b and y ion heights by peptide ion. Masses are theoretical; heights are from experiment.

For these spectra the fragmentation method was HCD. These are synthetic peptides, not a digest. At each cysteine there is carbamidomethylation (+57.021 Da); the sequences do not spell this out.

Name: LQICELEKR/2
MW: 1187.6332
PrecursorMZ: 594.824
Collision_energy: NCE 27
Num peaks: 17
175.119 9 y1
242.150 84 b2
303.214 21 y2
355.234 11 b3
417.711 4 y6^2
432.257 7 y3
474.253 40 y7^2
515.265 2 b4
538.282 28 y8^2
545.341 9 y4
644.307 3 b5
674.383 15 y5
757.391 2 b6
834.414 60 y6
886.434 5 b7
947.498 100 y7
1075.556 3 y8

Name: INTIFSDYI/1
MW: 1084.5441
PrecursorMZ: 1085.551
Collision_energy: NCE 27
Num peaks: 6
228.134 20 b2
329.182 100 b3
442.266 22 b4
589.334 9 b5
644.293 25 y5
791.393 20 b7

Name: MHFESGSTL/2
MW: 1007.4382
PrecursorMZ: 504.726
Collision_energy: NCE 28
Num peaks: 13
132.102 100 y1
233.150 71 y2
269.107 68 b2
320.182 2 y3
345.139 3 b6^2
388.655 4 b7^2
416.175 48 b3
439.179 1 b8^2
545.218 29 b4
632.250 17 b5
689.271 43 b6
776.303 52 b7
877.351 35 b8

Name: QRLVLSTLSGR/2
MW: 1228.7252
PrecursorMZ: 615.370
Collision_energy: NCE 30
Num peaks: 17
175.119 45 y1
285.167 48 b2
319.172 7 y3
398.251 5 b3
497.319 7 b4
533.304 8 y5
551.341 10 y10^2
610.404 21 b5
620.336 49 y6
697.436 7 b6
733.420 55 y7
798.483 25 b7
832.489 34 y8
911.567 28 b8
945.573 100 y9
998.599 17 b9
1055.621 17 b10

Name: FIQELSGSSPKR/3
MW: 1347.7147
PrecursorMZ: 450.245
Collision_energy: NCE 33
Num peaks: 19
175.119 54 y1
261.160 25 b2
287.669 5 y5^2
316.180 10 y6^2
359.696 57 y7^2
400.267 33 y3
416.238 21 y8^2
480.759 18 y9^2
487.299 23 y4
518.261 5 b4
544.788 13 y10^2
574.331 17 y5
601.330 5 y11^2
631.345 65 b5
631.352 65 y6
718.377 100 b6
718.384 100 y7
831.468 59 y8
960.511 23 y9

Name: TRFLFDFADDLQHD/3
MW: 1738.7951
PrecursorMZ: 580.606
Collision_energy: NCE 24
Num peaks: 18
134.045 28 y1
271.104 28 y2
390.706 13 b6^2
399.162 12 y3
407.172 13 y7^2
464.240 26 b7^2
480.707 11 y8^2
499.758 8 b8^2
512.246 23 y4
518.309 24 b4
627.273 39 y5
665.377 27 b5
742.300 100 y6
780.404 100 b6
813.337 56 y7
927.472 44 b7
998.509 9 b8
1228.563 6 b10

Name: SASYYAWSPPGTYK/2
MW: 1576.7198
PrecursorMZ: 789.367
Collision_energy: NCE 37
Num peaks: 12
147.113 7 y1
159.076 15 b2
246.108 13 b3
310.176 4 y2
411.224 3 y3
468.245 3 y4
565.298 25 y5
662.351 100 y6
749.383 24 y7
935.462 8 y8
1006.499 7 y9
1169.563 6 y10

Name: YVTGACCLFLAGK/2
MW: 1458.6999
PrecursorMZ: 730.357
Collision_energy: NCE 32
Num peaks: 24
147.113 13 y1
204.134 71 y2
263.139 100 b2
275.171 79 y3
364.187 16 b3
388.255 56 y4
404.723 1 y7^2
484.738 28 y8^2
492.245 5 b5
520.257 8 y9^2
535.324 50 y5
548.768 3 y10^2
599.291 21 y11^2
648.408 23 y6
648.826 1 y12^2
808.439 39 y7
812.307 1 b7
925.391 1 b8
968.469 52 y8
1039.506 21 y9
1072.459 1 b9
1096.528 50 y10
1197.575 89 y11
1296.644 4 y12

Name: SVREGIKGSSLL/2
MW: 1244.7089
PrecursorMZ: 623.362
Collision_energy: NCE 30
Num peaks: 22
132.102 3 y1
187.108 13 b2
245.186 18 y2
332.218 3 y3
343.209 18 b3
385.730 3 b7^2
414.240 9 b8^2
457.756 22 b9^2
472.251 7 b4
476.271 3 y5
501.272 30 b10^2
529.273 4 b5
530.311 3 y10^2
557.814 76 b11^2
604.366 22 y6
642.357 100 b6
770.452 85 b7
774.472 4 y8
827.473 14 b8
914.505 19 b9
1001.537 16 b10
1059.616 3 y10

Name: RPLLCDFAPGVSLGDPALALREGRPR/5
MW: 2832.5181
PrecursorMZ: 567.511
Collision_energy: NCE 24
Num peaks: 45
175.119 1 y1
240.668 1 b4^2
243.151 6 y4^2
272.172 1 y2
320.684 2 b5^2
356.553 1 y9^3
367.245 2 b3
378.197 10 b6^2
385.723 1 y6^2
412.583 25 y11^3
450.925 1 y12^3
451.731 22 b7^2
469.932 12 y13^3
477.783 1 y8^2
480.329 5 b4
485.294 1 y4
487.250 36 b8^2
507.627 7 y14^3
534.325 1 y9^2
535.776 1 b9^2
536.637 18 y15^3
569.660 5 y16^3
569.844 1 y10^2
588.667 8 y17^3
613.821 1 b11^2
614.337 1 y5
618.370 14 y11^2
621.018 100 y18^3
640.360 1 b5
644.697 6 y19^3
657.337 1 b12^2
675.884 2 y12^2
704.394 13 y13^2
732.062 1 y21^3
755.387 13 b6
760.936 4 y14^2
785.406 1 y22^3
804.452 10 y15^2
853.987 2 y16^2
882.497 3 y17^2
902.455 11 b7
931.024 1 y18^2
973.492 24 b8
1127.567 1 b10
1226.635 1 b11

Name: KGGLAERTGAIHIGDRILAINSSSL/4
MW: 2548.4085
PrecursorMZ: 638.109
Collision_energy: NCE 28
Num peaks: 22
110.071 11 imm H
132.102 59 y1
219.134 86 y2
306.166 6 y3
393.198 6 y4
397.891 5 b12^3
507.241 4 y5
527.804 6 b11^2
582.664 6 b17^3
596.333 36 b12^2
613.343 4 y18^3
620.359 16 b18^3
644.038 60 b19^3
652.875 13 b13^2
681.732 68 b20^3
719.747 100 b21^3
748.757 57 b22^3
777.768 34 b23^3
806.779 11 b24^3
965.553 23 b19^2
1022.095 16 b20^2
1079.116 5 b21^2